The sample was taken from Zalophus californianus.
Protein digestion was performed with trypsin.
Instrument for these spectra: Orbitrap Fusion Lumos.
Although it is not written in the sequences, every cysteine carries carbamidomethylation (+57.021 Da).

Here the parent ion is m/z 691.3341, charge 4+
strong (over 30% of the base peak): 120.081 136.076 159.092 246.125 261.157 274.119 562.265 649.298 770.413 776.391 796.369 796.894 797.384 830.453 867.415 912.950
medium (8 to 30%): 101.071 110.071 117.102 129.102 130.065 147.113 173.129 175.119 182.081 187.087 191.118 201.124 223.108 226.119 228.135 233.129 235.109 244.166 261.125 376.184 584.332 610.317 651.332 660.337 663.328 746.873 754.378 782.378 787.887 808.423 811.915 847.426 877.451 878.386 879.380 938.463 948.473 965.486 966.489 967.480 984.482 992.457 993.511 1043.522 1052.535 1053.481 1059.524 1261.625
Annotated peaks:
101.071 → imm Q
110.071 → imm H
120.081 → imm F
129.102 → y1-H2O
147.113 → y1
159.092 → imm W
173.129 → internal TV-CO
201.124 → internal TV
226.119 → internal PQ
235.109 → internal FS
246.125 → a2
261.157 → y2
274.119 → b2
376.184 → y3
562.265 → y4
584.332 → internal PIVHH
649.298 → y5
663.328 → b11++
746.873 → b13-NH3++
770.413 → internal PIVHHW
796.369 → y6
796.894 → b14-H2O++
797.384 → b14-NH3++
867.415 → y7
912.950 → b16++
948.473 → b17++
1043.522 → b8
1053.481 → y9
Shortlist:
#1 SWPIVHHWPQGPSTVDAAFSWDNK (99%)
Mods: none
Calculated monoisotopic mass: 2761.3037 Da
Precursor error: +1.3 ppm
Share of listed intensity explained: 59%
Backbone bonds with an ion: 12 of 23
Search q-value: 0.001
Source protein: Hemopexin (HPX, A0A6J2C3G1)
Taxon: Zalophus californianus
Measured neutral mass: 2761.307 Da